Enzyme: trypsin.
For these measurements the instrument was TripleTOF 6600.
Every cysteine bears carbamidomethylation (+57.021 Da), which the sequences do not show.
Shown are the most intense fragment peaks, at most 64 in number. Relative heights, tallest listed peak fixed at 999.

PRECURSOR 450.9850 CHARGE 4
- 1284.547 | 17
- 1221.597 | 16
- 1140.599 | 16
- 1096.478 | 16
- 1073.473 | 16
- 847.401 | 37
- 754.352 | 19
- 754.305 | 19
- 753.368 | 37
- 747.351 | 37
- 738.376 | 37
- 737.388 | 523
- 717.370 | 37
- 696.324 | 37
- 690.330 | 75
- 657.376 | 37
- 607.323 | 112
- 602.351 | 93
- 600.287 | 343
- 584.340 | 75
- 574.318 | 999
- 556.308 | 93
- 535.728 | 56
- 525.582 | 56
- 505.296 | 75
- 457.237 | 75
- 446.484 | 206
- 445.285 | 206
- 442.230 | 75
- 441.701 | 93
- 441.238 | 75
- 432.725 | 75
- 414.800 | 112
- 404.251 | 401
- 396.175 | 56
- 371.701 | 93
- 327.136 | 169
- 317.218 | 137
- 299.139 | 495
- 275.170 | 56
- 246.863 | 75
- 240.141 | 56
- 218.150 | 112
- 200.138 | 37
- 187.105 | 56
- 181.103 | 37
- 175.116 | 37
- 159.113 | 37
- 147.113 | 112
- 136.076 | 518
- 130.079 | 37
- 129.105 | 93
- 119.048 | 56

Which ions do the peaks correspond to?
y1 at 147.11, y2 at 218.15, y3 at 317.22, y3 2+ at 159.11, y4 at 404.25, y5 at 505.30, y6 at 602.35, y7 at 717.37, y14 3+ at 525.58, b5 at 607.32, b10 2+ at 600.29, y2-H2O at 200.14, y6-H2O at 584.34, b6-NH3 at 753.37, b12-H2O 2+ at 690.33, precursor-H2O 4+ at 446.48, Y immonium at 136.08

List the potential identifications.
{"LLHENYGKEDPTSVAK": "99%"}

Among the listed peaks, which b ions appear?
b5 and b10.

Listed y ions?
y1, y2, y3, y4, y5, y6, y7 and y14.